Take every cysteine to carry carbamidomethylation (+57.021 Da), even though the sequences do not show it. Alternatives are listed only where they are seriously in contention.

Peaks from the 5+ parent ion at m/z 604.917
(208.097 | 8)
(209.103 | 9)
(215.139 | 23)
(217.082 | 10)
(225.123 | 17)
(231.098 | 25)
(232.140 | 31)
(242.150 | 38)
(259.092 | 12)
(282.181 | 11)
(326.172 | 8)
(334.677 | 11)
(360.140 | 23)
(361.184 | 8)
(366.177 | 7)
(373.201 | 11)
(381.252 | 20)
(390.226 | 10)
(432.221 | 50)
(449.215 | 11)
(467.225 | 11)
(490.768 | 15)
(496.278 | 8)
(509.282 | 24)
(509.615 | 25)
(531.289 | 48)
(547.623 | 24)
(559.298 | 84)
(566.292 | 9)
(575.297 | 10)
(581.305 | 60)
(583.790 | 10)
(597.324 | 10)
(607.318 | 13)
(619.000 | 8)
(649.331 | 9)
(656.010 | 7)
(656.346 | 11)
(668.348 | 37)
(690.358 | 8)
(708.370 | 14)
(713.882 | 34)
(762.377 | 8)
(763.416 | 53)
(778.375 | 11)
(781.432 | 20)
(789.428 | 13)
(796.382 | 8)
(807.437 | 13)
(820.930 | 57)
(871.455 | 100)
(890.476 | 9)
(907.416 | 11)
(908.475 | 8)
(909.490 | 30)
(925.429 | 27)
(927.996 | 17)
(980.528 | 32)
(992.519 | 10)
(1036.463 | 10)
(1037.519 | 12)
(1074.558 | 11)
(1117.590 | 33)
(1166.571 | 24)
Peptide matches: {"LQVEHTVTEEITDVD(-18.01)LVHAQIHVAEGR": 0.85, "something unlisted": 0.15}
Modified residues: dehydration on D15 | Elemental formula: C131H210N38O44 | Backbone bonds with an ion: 19 of 26 | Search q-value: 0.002 | Protein match: Pyruvate carboxylase, mitochondrial (PC, P11498) | Residues whose order the peaks leave open: L1-Q2, V3-H5, T8-E9, D15-V17, G26-R27
Ion assignments:
y16++	871.455
y10++	559.298
y16+++	581.305
y15++	820.930
y14++	763.416
y4	432.221
y5	531.289
b2	242.150
y6	668.348
y13++	713.882
y10	1117.590
y9	980.528
y2	232.140
y8	909.490
int. TE	231.098
y14+++ isotope	509.615
y14+++	509.282
b10	1166.571
y15+++	547.623
int. IT	215.139
int. TEE	360.140
y7	781.432
b2-NH3	225.123
y17++	927.996
y9++	490.768
b6	708.370
b7	807.437
b5	607.318
b7-H2O	789.428
b9	1037.519
int. EE	259.092
int. VEHT	467.225
y10+++	373.201
y6++	334.677
y18++	992.519
int. TD	217.082
b10++	583.790
int. HA	209.103
b8-H2O	890.476
y17+++	619.000
b6-H2O	690.358
y3	361.184
int. VEH	366.177

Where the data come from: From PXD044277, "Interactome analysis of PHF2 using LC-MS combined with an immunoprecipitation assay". Material from Homo sapiens was analysed. Experimental condition: strain: HepG2; material: cells; genotype: overexpression of Flag/SBP-tagged PHF2; extract: streptavidin affinity pull-down; treatment: bait: Flag/SBP-PHF2. The proteins had been digested by trypsin. Measured on Q Exactive (HCD).